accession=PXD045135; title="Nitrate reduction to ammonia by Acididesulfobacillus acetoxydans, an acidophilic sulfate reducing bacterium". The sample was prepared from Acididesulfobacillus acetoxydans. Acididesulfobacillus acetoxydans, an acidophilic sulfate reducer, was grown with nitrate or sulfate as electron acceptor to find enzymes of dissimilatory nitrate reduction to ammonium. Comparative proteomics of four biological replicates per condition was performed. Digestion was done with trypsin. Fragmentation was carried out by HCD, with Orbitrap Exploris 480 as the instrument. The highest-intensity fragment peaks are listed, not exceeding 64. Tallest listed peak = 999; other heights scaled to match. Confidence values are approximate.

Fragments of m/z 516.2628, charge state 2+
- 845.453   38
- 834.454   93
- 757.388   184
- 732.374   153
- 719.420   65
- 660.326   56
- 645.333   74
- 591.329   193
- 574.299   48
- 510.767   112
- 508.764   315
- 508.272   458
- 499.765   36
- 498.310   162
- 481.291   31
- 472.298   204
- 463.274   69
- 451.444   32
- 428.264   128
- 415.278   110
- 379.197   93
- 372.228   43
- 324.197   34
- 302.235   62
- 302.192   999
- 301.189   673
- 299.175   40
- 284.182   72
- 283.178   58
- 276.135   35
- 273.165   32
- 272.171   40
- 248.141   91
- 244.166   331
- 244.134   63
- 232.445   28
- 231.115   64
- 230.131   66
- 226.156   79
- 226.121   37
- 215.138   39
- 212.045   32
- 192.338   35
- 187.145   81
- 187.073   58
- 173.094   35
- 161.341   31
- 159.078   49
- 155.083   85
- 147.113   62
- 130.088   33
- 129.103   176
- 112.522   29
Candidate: GELSAQEAAR
ID confidence: probable
Mods: none
Precursor error: +6.5 ppm
Explained intensity: 7%
Backbone bonds with an ion: 4 of 9
Precursor neutral mass: 1030.511 Da
Interpreted peaks: {"y5": 574.299, "y6": 645.333, "y7": 732.374, "y8": 845.453, "b2": 187.073, "a2": 159.078}